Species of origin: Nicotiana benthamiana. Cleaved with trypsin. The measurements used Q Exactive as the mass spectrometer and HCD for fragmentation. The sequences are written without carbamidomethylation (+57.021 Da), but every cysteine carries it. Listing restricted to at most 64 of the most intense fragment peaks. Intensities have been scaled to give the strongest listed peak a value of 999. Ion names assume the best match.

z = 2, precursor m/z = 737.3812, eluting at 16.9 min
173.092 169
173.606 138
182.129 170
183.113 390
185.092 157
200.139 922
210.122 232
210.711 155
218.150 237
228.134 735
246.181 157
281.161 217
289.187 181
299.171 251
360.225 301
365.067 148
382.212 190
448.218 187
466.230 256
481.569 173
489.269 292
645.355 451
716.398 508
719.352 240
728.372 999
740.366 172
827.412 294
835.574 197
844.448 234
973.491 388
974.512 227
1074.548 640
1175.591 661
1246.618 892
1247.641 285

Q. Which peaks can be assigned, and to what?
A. y2 +AK at 218.15 | y3 +A at 289.19 | y4 +A at 360.23 | y5 +E at 489.27 | y7 +GV at 645.36 | y8 +A at 716.40 | y9 +Q at 844.45 | y10 +E at 973.49 | y11 +T at 1074.55 | y12 +T at 1175.59 | y13 +A at 1246.62 | b2 +QV at 228.13 | b3 +A at 299.17 | y9-NH3 at 827.41 | b2-H2O at 210.12 | b3-H2O at 281.16 | b4-H2O at 382.21 | b7-H2O at 740.37 | a2 at 200.14 | p-H2O^2+ at 728.37 | int AT at 173.09

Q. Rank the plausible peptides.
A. QVATTEQAGVEAAAK (prob. 0.99)

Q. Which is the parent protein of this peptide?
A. 3-oxoacyl-[acyl-carrier-protein] reductase (LOC104239160, A0A1U7XIY3, Nicotiana sylvestris), residues 63 to 77; number of other genes with the same peptide: 2.

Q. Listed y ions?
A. y2, y3, y4, y5, y7, y8, y9, y10, y11, y12 and y13.

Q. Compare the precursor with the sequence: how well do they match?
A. Taking 737.3808 as the calculated m/z, the error equals +0.5 ppm.

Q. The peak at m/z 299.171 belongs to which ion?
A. For m/z 299.171, the assignment is b3: the first 3 residues (QVA), charge 1+.